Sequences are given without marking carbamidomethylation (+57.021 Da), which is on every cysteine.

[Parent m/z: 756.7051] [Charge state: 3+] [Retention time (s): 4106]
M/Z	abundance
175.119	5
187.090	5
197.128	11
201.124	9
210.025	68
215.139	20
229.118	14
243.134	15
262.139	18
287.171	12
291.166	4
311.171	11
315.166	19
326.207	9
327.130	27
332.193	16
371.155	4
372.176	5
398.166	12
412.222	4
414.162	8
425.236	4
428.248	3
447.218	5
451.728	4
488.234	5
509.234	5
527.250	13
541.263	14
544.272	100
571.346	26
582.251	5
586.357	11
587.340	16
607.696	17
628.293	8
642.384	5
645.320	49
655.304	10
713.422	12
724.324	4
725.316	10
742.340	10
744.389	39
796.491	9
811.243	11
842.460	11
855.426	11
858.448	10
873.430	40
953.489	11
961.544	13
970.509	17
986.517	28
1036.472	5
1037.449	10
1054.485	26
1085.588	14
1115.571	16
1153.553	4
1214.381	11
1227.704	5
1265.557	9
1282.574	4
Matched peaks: 332.19 is y3, 447.22 is y4, 544.27 is y5, 645.32 is y6, 744.39 is y7, 873.43 is y8, 986.52 is y9, 1115.57 is y10, 215.14 is b2, 541.26 is b5, 655.30 is b6, 742.34 is b7, 1054.49 is b11, 1153.55 is b12, 201.12 is y2-NH3, 315.17 is y3-NH3, 527.25 is y5-NH3, 628.29 is y6-NH3, 855.43 is y8-H2O, 197.13 is b2-H2O, 311.17 is b3-H2O, 724.32 is b7-H2O, 725.32 is b7-NH3, 1036.47 is b11-H2O, 1037.45 is b11-NH3, 1265.56 is b13-NH3, 229.12 is internal VE, 243.13 is internal EI, 327.13 is internal NPD, 372.18 is internal EIE, 398.17 is internal PDNA, 412.22 is internal PASGV, 414.16 is internal PDNS, 582.25 is internal PDNSPA
Ranking:
1. ITNPDNSPASGVEIEVTPDNAK: confident, 99%
Mods: none | Elemental formula: C95H154N26O38 | Calculated monoisotopic mass: 2267.0917 Da | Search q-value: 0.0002 | Peptide ends: one end was not made by the enzyme | Order not fixed by the main ion series: I1-T2, N3-D5, P8-G11, N20-K22

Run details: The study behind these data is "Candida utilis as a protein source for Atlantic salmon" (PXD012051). The sample was sourced from Salmo salar. Conditions of this sample: material: blood plasma. Peptides were produced with trypsin as the protease. Analysis was carried out on Q Exactive.